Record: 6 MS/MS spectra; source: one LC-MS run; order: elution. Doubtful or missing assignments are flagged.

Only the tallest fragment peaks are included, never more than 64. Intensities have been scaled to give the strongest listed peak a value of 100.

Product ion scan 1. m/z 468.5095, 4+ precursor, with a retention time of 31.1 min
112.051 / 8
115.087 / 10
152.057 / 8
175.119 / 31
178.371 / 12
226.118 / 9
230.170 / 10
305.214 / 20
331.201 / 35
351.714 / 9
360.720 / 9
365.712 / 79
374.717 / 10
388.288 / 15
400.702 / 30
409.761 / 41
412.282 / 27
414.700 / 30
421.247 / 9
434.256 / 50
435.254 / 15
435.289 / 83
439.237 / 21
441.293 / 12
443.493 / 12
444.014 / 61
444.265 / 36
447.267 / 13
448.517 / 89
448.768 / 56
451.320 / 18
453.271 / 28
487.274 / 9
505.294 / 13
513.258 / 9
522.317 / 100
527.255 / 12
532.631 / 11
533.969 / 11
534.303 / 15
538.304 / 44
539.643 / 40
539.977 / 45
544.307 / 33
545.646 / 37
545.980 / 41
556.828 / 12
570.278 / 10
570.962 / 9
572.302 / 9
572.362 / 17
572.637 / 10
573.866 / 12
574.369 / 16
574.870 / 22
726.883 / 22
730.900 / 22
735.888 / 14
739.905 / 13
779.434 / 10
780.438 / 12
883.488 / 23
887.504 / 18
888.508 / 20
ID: (+304.21)-EARS(+79.97)PQPNK(+304.21)R - firm
Mods: a TMTpro tag on the N-terminus, phosphorylation on S4 and a TMTpro tag on K9
Precursor mass error: +0.9 ppm
Bond coverage: 6 of 9
From protein: Serine/arginine repetitive matrix protein 1 (Srrm1, Q52KI8)
Position in protein: 691-700
Order taken from the database: P5-Q6, P7-K9
Assignments:
175.119,y1
409.761,y4²⁺
522.317,y6²⁺
434.256,b1
505.294,b2
331.201,b3²⁺
414.700,b4²⁺
527.255,b6²⁺
556.828,y7-H3PO4²⁺
365.712,b4-H3PO4²⁺
444.014,precursor-H3PO4⁴⁺
305.214,intact tag
444.265,precursor-H3PO4⁴⁺ M+1

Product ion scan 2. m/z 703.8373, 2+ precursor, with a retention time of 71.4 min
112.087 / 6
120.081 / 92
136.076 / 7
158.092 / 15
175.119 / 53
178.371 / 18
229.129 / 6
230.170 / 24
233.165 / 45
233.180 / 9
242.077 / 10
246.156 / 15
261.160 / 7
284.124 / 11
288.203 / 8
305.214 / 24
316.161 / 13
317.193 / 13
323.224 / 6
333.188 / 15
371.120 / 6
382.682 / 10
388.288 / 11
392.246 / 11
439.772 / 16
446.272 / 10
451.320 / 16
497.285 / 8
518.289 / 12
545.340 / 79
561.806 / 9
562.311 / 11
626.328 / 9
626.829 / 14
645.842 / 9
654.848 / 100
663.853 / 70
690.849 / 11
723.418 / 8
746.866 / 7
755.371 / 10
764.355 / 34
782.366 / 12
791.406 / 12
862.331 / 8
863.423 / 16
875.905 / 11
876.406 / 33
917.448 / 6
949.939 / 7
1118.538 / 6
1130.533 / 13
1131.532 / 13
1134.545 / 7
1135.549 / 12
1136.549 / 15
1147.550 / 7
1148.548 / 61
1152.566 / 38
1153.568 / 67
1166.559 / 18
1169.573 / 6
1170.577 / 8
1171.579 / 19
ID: (+304.21)-SGS(+79.97)MDVISAR - firm
Mods: a TMTpro tag on the N-terminus and phosphorylation on S3
Precursor mass error: +0.2 ppm
Bond coverage: 7 of 9
From protein: Protein Shroom3 (Shroom3, Q9QXN0)
Position in protein: 283-292
Order taken from the database: G2-S3, M4-D5
Assignments:
175.119,y1
246.156,y2
333.188,y3
446.272,y4
545.340,y5
791.406,y7
392.246,b1
862.331,b5
158.092,y1-NH3
229.129,y2-NH3
316.161,y3-NH3
917.448,y9-H3PO4
518.289,b3-H3PO4
764.355,b5-H3PO4
863.423,b6-H3PO4
654.848,precursor-H3PO4²⁺
112.087,imm(R-NH3)
305.214,intact tag

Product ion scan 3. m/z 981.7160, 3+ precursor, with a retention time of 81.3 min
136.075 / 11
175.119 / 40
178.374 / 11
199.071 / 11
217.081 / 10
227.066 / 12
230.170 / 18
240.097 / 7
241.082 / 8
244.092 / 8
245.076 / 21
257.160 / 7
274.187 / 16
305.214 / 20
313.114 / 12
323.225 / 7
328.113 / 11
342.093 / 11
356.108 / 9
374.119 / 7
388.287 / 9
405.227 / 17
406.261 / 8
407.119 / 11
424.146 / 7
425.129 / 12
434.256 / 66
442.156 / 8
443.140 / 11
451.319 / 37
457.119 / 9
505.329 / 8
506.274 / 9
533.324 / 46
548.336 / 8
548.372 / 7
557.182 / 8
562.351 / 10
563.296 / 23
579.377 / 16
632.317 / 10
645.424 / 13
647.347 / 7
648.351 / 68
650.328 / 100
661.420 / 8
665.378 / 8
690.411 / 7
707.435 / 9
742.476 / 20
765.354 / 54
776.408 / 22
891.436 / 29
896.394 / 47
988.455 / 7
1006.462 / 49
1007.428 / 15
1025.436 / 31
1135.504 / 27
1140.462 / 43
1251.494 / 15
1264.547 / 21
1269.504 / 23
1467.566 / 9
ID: (+304.21)-EVDQDDEENS(+79.97)EEDEMDSGTMVR - firm
Mods: a TMTpro tag on the N-terminus and phosphorylation on S10
Precursor mass error: -0.6 ppm
Bond coverage: 19 of 21
From protein: Serine/threonine-protein kinase 4 (Stk4, Q9JI11)
Position in protein: 311-332
Order taken from the database: N9-E11
Assignments:
175.119,y1
274.187,y2
405.227,y3
506.274,y4
563.296,y5
650.328,y6
765.354,y7
896.394,y8
1025.436,y9
1140.462,y10
1269.504,y11
434.256,b1
533.324,b2
648.351,b3
776.408,b4
891.436,b5
1006.462,b6
1135.504,b7
1264.547,b8
257.160,y2-NH3
632.317,y6-H2O
1007.428,y9-H2O
1251.494,y11-H2O
1467.566,y13-H3PO4
988.455,b6-H2O
406.261,a1
505.329,a2
217.081,internal DE-CO
227.066,internal DE-H2O
244.092,internal DQ
245.076,internal DE
356.108,internal DEE-H2O
374.119,internal DEE
305.214,intact tag

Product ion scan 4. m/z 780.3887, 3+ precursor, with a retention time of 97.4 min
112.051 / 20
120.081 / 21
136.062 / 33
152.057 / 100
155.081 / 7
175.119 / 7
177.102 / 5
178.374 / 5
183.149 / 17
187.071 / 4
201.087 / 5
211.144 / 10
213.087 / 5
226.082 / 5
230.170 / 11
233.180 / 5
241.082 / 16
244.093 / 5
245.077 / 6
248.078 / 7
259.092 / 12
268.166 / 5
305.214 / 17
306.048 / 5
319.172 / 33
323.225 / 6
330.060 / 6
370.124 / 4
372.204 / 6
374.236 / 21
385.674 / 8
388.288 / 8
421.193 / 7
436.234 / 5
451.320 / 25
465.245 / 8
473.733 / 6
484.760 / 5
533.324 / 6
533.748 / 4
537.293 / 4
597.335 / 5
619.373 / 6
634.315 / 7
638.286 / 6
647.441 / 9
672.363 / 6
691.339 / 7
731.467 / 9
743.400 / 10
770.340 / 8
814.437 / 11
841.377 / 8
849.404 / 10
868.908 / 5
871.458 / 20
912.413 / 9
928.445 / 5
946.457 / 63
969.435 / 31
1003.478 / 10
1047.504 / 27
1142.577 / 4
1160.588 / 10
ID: (+304.21)-S(+79.97)PSGGAAGPLLTPSQSLDGSR - firm
Mods: a TMTpro tag on the N-terminus and phosphorylation on S1
Precursor mass error: -2.0 ppm
Bond coverage: 11 of 20
From protein: BTB/POZ domain-containing protein KCTD12 (Kctd12, Q6WVG3)
Position in protein: 187-207
Order taken from the database: S1-G5, P9-L10, S14-Q15, S16-D18, G19-S20
Assignments:
175.119,y1
319.172,y3
634.315,y6
849.404,y8
946.457,y9
473.733,y9²⁺
1047.504,y10
1160.588,y11
770.340,b5
841.377,b6
912.413,b7
969.435,b8
928.445,y9-H2O
1142.577,y11-H2O
638.286,b3-H2O
672.363,b5-H3PO4
743.400,b6-H3PO4
814.437,b7-H3PO4
871.458,b8-H3PO4
268.166,internal GPL
305.214,intact tag

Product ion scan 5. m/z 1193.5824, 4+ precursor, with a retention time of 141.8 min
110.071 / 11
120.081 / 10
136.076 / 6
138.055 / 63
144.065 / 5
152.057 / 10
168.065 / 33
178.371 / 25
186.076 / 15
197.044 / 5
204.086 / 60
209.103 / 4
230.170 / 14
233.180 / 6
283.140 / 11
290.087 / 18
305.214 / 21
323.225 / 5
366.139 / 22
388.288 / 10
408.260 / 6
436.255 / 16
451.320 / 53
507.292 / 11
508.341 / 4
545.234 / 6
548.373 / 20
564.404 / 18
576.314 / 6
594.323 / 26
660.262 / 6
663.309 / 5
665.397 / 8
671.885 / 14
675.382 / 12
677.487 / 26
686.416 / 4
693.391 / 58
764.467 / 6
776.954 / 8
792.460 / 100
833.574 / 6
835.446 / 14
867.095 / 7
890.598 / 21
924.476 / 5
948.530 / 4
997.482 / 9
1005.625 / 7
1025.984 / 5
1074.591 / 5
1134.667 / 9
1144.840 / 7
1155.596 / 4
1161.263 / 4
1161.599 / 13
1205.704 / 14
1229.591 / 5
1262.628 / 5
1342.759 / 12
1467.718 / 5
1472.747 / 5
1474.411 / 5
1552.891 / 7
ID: (+304.21)-MASVVPGQFDDADS(+79.97)S(+79.97)DSENK(+304.21)ELQPIHAEDGGVLLK(+304.21) - speculative / (+304.21)-MASVVPGQFDDADS(+79.97)SDS(+79.97)ENK(+304.21)ELQPIHAEDGGVLLK(+304.21) - speculative / (+304.21)-MASVVPGQFDDADSS(+79.97)DS(+79.97)ENK(+304.21)ELQPIHAEDGGVLLK(+304.21) - speculative
Too few site-determining ions to place the modification firmly.
From protein: Serine/threonine-protein kinase RIO1 (Riok1, Q922Q2)
Position in protein: 8-42
Assignments (best match):
451.320,y1
564.404,y2
677.487,y3
833.574,y5
890.598,y6
1005.625,y7
1134.667,y8
1205.704,y9
1342.759,y10
671.885,y10²⁺
1552.891,y12
776.954,y12²⁺
436.255,b1
507.292,b2
594.323,b3
693.391,b4
792.460,b5
1074.591,b8
576.314,b3-H2O
675.382,b4-H2O
408.260,a1
665.397,a4
764.467,a5
209.103,internal HA
283.140,internal PGQ
545.234,internal PGQFD
660.262,internal PGQFDD
663.309,internal PIHAED
110.071,imm(H)
120.081,imm(F)
305.214,intact tag

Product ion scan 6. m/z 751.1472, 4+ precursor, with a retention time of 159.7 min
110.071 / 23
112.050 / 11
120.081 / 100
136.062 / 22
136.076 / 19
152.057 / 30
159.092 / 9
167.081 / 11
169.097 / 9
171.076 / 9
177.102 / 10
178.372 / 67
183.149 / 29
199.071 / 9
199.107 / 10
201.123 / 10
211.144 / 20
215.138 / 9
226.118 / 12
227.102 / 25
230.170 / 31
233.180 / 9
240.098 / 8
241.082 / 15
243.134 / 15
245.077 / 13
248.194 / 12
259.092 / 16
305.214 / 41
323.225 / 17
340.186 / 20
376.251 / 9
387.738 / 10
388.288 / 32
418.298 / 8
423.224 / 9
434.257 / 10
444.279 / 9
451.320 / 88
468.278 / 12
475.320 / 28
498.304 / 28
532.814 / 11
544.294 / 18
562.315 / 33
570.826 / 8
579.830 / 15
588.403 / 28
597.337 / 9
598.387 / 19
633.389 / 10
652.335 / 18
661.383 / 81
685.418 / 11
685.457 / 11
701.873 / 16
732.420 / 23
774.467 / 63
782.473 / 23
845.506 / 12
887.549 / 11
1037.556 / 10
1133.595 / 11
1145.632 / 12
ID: (+304.21)-GAEVLLEEPLPLETAGES(+79.97)PSFK(+304.21) - good
Mods: a TMTpro tag on the N-terminus, phosphorylation on S18 and a TMTpro tag on K22
Precursor mass error: +0.1 ppm
Bond coverage: 9 of 21
From protein: Zinc finger protein 263 (Znf263, Q8CF60)
Position in protein: 138-159
Order taken from the database: G1-E3, P9-S18
Assignments:
451.320,y1
598.387,y2
685.418,y3
782.473,y4
562.315,b3
661.383,b4
774.467,b5
887.549,b6
1145.632,b8
1037.556,y7-H3PO4
633.389,a4
340.186,internal EPL
120.081,imm(F)
305.214,intact tag

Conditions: Taxonomy: Mus musculus. Sample details: material: pancreas tissue; extract: phosphopeptide enrichment (Fe-NTA). Proteolytic enzyme: trypsin. Acquisition: HCD on Orbitrap Fusion Lumos.